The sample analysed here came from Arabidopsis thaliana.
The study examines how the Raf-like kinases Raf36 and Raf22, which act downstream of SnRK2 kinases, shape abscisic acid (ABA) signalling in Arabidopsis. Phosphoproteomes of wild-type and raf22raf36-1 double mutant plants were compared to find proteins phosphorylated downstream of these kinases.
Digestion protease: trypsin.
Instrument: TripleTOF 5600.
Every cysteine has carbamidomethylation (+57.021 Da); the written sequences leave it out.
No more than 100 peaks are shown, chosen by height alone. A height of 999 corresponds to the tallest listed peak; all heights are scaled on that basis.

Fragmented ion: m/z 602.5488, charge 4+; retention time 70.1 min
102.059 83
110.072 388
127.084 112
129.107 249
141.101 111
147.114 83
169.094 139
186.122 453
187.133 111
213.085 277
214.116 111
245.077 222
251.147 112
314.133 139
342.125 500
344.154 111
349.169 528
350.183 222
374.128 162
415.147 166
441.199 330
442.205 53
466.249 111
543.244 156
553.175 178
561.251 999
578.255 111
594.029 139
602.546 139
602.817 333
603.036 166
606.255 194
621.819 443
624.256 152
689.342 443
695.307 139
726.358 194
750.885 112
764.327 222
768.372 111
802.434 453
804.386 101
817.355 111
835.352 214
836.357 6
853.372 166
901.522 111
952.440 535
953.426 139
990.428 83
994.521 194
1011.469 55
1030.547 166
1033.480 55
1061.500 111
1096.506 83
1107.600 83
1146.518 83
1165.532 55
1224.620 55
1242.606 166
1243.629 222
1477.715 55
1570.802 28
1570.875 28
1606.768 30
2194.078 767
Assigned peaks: 110.072 imm. H, 147.114 y1, 186.122 a2, 214.116 b2, 245.077 internal-ED, 349.169 y3, 415.147 internal-PDSD, 441.199 internal-VPDE, 442.205 internal-VPDE M+1, 543.244 y5-H2O, 561.251 y5, 602.546 precursor++++, 621.819 y11++, 689.342 y6, 802.434 y7, 1030.547 y9, 1165.532 b11, 1224.620 y11-H2O, 1242.606 y11, 1570.802 y15, 2194.078 y20
Shortlist: {"NVEDELHASAVPDEVIKPDSDK": "90%"}
Formula: C102H163N27O40
Error: +4.6 ppm
Intensity explained: 47%
Backbone bonds with an ion: 9 of 21
Observed mass: 2406.166 Da
Stretches of unproven order: N1-V2, E3-H7, A8-V11, P12-D13, E14-V15, P18-D19, S20-D21